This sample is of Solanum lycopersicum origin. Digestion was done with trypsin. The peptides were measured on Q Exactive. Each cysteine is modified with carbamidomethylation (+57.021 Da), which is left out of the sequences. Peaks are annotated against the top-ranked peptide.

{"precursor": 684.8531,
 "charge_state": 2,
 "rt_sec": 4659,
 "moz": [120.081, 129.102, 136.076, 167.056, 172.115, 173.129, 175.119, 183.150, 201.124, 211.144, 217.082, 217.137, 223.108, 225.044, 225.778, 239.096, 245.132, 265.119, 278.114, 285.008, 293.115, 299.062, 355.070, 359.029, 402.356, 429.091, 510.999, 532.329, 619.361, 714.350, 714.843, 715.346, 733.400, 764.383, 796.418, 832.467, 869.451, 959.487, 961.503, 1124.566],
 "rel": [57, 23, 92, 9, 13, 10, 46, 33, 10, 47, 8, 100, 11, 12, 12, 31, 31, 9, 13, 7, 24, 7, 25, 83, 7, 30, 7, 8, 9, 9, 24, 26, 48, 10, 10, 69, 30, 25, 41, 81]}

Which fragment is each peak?
y1 +R at 175.12, y4 +PLF at 532.33, y5 +S at 619.36, y6 +N at 733.40, y7 +V at 832.47, y8 +E at 961.50, y9 +Y at 1124.57, b2 +MI at 245.13, a2 at 217.14, int. PL-CO at 183.15, int. PL at 211.14, int. YE-CO at 265.12, int. YE at 293.12, F immonium at 120.08, Y immonium at 136.08

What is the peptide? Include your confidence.
MIYEVNSPLFR
How sure: 99%

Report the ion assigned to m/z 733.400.
For m/z 733.400, the assignment is y6: the last 6 residues (NSPLFR), charge 1+.